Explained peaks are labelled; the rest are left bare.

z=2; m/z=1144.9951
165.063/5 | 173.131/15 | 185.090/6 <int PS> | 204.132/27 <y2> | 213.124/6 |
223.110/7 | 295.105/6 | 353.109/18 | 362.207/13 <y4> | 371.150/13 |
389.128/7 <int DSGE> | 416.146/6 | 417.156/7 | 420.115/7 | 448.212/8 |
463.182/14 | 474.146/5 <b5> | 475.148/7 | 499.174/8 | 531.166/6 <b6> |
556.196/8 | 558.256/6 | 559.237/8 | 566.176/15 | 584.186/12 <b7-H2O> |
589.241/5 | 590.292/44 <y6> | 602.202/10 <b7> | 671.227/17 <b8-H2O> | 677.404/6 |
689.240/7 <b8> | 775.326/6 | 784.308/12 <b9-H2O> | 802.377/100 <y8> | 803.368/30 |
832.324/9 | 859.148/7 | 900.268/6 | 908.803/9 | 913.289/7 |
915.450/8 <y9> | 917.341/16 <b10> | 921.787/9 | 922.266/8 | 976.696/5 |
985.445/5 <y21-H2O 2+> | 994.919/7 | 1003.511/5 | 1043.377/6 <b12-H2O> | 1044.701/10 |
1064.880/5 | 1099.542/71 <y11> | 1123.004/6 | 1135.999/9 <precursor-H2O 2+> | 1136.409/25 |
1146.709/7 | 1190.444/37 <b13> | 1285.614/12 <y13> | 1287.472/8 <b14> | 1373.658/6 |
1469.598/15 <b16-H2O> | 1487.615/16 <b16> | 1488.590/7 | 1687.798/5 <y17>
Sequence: DGEGN(+0.98)GASLDSGEPSIPDPMSAGK
Match probability: 95%
Also possible: none
Modified residues: deamidation on N5; Molecular formula: C92H145N25O41S; Theoretical neutral mass: 2287.9751 Da; Error: +0.3 ppm; Bond coverage: 13 of 23; Protein match: Type IV pilin (HFX_2456, I3R7D1); Residues: 96-119; Observed mass: 2287.976 Da; Order not fixed by the main ion series: D1-N5, L9-D10, G12-E13, P17-D18, P19-M20, S21-A22, G23-K24

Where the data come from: Source organism: Haloferax mediterranei ATCC 33500. Recorded for this sample: strain: R-4 (ATCC 33500); material: membrane fraction (detergent micelles); genotype: wild type; treatment: anaerobic with 50 mM nitrate (denitrifying); time: 6 days anaerobic incubation; medium: 20% salt water with 0.5% yeast extract; extract: Triton X-100 solubilised membrane proteins; method: reversed-phase peptide LC, positive ESI QTOF, Auto MS/MS. The protein sample was treated with trypsin for digestion. Fragmented using CID.